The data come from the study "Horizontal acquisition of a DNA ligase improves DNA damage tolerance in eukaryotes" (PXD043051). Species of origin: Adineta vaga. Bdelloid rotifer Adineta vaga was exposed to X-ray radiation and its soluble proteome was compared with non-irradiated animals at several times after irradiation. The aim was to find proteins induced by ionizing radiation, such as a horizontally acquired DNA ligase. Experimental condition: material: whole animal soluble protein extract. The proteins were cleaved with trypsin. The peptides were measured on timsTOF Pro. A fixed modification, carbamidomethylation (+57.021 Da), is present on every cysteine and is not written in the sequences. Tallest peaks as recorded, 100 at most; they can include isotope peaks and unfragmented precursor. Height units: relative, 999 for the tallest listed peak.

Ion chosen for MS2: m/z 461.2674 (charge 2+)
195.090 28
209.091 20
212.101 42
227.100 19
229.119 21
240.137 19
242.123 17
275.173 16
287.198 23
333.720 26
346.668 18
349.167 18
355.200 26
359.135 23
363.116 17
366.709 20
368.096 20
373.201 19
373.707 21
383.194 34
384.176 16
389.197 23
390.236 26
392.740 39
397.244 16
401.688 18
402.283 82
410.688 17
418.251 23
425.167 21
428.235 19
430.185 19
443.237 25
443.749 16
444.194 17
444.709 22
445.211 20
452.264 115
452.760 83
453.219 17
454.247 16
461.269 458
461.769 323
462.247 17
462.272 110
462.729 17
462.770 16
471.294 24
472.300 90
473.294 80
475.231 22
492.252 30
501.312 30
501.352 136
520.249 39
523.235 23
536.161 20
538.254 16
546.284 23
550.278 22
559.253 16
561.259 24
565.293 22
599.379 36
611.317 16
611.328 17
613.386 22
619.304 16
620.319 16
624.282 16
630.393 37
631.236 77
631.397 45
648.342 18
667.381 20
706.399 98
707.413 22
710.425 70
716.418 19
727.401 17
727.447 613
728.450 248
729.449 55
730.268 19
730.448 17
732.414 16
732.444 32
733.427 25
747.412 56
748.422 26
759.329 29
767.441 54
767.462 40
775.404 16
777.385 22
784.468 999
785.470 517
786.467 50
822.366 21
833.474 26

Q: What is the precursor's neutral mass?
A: The value is 920.520 Da, the product of (m/z − 1.00728) and 2.

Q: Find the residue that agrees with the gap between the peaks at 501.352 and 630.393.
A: That is a gap of 129.041, so it matches glutamate (E) (residue mass 129.043).

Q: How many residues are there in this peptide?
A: 8 residues long.

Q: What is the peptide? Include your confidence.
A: HGPEVVKR
Match confidence: 0.99

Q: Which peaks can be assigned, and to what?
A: 195.090 (b2); 229.119 (EV internal); 383.194 (GPEV internal); 392.740 (y7++); 402.283 (y3); 452.264 (precursor-H2O++); 452.760 (precursor-NH3++); 461.269 (precursor++); 461.769 (precursor++ isotope); 462.272 (precursor++ 2nd isotope); 462.770 (precursor++ 3rd isotope); 501.352 (y4); 520.249 (b5); 630.393 (y5); 710.425 (y6-NH3); 727.447 (y6); 728.450 (y6 isotope); 729.449 (y6 2nd isotope); 730.448 (y6 3rd isotope); 747.412 (b7); 748.422 (b7 isotope); 767.441 (y7-NH3); 784.468 (y7); 785.470 (y7 isotope); 786.467 (y7 2nd isotope)

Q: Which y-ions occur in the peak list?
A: y3, y4, y5, y6 and y7.

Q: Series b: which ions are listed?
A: b2, b5 and b7.

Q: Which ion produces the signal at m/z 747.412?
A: The peak at m/z 747.412 is b7: the first 7 residues (HGPEVVK), charge 1+.